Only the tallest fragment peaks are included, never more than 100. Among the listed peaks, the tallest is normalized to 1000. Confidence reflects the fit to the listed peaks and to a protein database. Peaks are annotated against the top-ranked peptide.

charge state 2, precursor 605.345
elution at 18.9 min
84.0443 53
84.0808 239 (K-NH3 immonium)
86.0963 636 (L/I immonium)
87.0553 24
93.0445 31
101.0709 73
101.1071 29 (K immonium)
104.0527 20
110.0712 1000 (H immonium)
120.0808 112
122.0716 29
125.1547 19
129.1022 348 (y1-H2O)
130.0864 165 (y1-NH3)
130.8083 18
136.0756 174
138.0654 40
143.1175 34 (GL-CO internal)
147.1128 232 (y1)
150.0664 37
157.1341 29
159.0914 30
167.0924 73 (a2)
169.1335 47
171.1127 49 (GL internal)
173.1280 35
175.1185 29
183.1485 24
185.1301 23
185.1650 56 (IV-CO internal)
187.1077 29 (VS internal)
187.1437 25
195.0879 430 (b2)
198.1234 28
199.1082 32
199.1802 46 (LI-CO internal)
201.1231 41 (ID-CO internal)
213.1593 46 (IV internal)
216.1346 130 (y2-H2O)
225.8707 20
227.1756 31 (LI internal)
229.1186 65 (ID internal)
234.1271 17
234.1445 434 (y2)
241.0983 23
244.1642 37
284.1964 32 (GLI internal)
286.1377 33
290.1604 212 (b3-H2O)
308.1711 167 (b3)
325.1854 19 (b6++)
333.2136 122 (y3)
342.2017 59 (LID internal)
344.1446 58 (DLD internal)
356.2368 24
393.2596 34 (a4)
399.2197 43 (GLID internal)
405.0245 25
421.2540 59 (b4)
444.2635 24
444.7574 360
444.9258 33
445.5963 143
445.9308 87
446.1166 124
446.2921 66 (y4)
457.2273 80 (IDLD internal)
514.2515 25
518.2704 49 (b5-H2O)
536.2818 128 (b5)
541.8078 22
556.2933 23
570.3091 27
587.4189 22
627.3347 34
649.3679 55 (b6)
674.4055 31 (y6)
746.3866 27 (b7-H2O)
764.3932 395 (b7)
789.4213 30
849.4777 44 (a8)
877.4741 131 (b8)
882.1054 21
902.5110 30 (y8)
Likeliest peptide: HGLIDLDIVSK
ID confidence: 0.99
Theoretical neutral mass: 1208.6765 Da | Bond coverage: 9 of 10 | Observed mass: 1208.675 Da | Order not fixed by the main ion series: H1-G2

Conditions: The peptides result from digestion with trypsin. Acquisition details: instrument Q Exactive, fragmentation HCD.